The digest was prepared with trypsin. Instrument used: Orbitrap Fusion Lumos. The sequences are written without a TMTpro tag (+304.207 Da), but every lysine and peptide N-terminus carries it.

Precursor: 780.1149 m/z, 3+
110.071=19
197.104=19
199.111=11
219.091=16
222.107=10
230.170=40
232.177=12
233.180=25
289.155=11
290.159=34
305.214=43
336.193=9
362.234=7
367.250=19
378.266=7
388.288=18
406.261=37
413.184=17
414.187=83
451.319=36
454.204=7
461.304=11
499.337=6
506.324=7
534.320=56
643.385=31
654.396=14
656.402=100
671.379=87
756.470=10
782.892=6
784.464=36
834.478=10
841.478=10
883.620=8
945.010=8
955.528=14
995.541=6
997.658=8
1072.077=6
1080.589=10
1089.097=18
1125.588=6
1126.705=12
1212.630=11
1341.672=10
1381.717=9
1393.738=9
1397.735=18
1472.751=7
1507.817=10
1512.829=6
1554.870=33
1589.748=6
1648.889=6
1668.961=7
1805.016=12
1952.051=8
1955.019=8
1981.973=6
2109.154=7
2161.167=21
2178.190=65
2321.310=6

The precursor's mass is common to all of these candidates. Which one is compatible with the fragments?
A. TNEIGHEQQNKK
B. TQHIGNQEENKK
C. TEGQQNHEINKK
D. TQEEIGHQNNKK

Selected: B, TQHIGNQEENKK. Ion matches (b and y): 6 for A, 17 for B, 6 for C and 8 for D.

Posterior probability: 99%
Peak assignments: {"b3": 671.379, "b2": 534.320, "cleaved tag": 305.214, "b1": 406.261, "y1": 451.319, "b4": 784.464, "y8": 1554.870, "a3": 643.385, "Imm-H": 110.071, "b6": 955.528, "y4": 1126.705, "y10": 1805.016, "b8": 1212.630, "b9": 1341.672, "y9^2": 834.478, "a4": 756.470, "b5": 841.478, "b3^2": 336.193, "y3": 997.658, "y2": 883.620, "a1": 378.266, "a2": 506.324, "y3^2": 499.337}